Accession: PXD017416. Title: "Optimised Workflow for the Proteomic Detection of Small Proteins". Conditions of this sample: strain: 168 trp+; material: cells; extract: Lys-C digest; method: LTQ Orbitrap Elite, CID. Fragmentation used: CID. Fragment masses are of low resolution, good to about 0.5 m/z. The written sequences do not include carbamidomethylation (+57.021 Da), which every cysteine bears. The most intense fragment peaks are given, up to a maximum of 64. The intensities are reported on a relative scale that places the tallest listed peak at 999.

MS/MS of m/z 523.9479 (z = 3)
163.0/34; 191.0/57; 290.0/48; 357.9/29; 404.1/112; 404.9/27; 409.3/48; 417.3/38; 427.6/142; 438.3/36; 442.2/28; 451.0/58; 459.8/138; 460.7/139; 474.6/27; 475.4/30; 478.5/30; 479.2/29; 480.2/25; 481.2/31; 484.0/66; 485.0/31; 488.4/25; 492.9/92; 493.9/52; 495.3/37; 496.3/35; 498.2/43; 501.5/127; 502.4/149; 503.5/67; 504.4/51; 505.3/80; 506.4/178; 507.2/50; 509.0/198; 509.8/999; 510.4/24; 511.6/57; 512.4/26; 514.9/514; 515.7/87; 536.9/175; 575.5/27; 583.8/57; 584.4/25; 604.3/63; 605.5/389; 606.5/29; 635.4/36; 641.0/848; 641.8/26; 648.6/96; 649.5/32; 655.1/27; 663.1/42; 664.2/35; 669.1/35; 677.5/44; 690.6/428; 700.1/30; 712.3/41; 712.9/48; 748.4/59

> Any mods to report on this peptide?
Yes. Modification(s): carbamylation on the N-terminus.

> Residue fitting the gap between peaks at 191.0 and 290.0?
Taking the difference yields 99.0, in agreement with valine (V), residue mass 99.1.

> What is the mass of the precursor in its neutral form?
Computed: 1568.822 Da. Method: (m/z − 1.00728) × 3.

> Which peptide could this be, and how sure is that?
[Carbamyl]-FVAHARQLAEWAK, probability 85%

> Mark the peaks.
y11++ (641.0) | y12++ (690.6) | y10++ (605.5) | y9++ (536.9) | b7++ or y11+++ (427.6) | y12+++ (460.7) | y8++ (501.5) | y3+ or y10+++ (404.1) | y5+ (604.3) | b1+ (191.0) | b2+ (290.0) | b4+ (498.2) | a1+ (163.0)

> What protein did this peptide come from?
Oxaloacetate tautomerase YisK (yisK, O06724), residues 53 to 65.

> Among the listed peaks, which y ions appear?
y5, y8, y9, y10, y11 and y12.

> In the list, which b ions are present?
b1, b2 and b4.